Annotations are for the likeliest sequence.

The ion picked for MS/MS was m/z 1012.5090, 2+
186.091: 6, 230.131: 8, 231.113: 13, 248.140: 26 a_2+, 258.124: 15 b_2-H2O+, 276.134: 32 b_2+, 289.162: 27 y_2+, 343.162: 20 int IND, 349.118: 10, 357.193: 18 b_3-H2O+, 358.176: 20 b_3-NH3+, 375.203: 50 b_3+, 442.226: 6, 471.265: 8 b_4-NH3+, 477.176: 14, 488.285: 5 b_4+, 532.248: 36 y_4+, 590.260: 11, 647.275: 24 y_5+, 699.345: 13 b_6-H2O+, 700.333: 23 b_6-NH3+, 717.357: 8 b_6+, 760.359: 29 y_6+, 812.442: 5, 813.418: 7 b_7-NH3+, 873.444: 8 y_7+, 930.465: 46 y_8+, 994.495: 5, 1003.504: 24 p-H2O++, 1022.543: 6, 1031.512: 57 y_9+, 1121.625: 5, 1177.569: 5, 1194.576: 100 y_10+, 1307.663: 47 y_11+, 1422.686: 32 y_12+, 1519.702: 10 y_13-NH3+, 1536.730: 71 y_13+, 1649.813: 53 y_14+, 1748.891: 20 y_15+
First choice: QFVINDIYTGIIDQDNR - firm
Mods: none
Chemical formula: C89H138N24O30
Error: +1.2 ppm
Source protein: DUF4960 domain-containing protein (PBR_2402, D8DUK9)
Residues: 87-103
Measured neutral mass: 2023.003 Da
Order taken from the database: Q1-F2, Q14-D15, N16-R17

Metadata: The biological material was derived from Segatella baroniae B14. Conditions of this sample: strain: B14; material: cells; medium: M2-B. The peptides result from digestion with trypsin. Tandem mass spectra were obtained on Q Exactive HF by means of HCD fragmentation.